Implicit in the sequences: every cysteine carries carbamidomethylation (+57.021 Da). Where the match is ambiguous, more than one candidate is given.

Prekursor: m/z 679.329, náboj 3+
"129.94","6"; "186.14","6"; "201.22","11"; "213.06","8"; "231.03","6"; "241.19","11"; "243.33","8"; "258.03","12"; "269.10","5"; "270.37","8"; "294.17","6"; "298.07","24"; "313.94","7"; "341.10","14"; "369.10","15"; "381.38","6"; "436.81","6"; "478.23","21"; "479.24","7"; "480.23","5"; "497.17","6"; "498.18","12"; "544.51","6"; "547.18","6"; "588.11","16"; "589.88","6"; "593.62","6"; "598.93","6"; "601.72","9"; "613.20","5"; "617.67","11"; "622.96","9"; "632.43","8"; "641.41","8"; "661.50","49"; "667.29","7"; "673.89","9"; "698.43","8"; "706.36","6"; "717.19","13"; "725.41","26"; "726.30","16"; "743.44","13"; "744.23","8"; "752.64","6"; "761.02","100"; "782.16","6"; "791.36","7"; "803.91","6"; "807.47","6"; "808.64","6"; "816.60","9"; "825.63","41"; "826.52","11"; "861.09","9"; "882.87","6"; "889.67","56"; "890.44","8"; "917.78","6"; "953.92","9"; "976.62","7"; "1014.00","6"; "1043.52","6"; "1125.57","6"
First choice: EEGAEAQSGDRVTIDFVGR
Match confidence: 99%
Formula: C84H134N26O33; Bond coverage: 11 of 18; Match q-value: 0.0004; Protein: Trigger factor (tig, A9W5F4); Protein's organism: Methylorubrum extorquens; Stretches of unproven order: G9-V12, I14-D15, F16-R19
Fragment assignments: 761.02 = y14++, 889.67 = y17++, 661.50 = y12++, 825.63 = y15++, 725.41 = y13++, 298.07 = b3-H2O, 478.23 = y4, 369.10 = b4-H2O, 498.18 = b5-H2O, 241.19 = b2-H2O, 617.67 = y11++, 816.60 = y15-H2O++, 953.92 = y18++, 861.09 = y16++, 479.24 = y4 M+1, 807.47 = y7, 231.03 = a2, 706.36 = y6

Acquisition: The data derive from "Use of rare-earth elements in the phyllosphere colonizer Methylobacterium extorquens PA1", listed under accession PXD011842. The sample was sourced from Methylorubrum extorquens PA1. Sample conditions: strain: PA1; material: bacterial cells. Protease used: trypsin. The mass spectrometer used was Orbitrap Fusion, with HCD as the fragmentation method. Expect fragment mass errors of up to 0.5 m/z.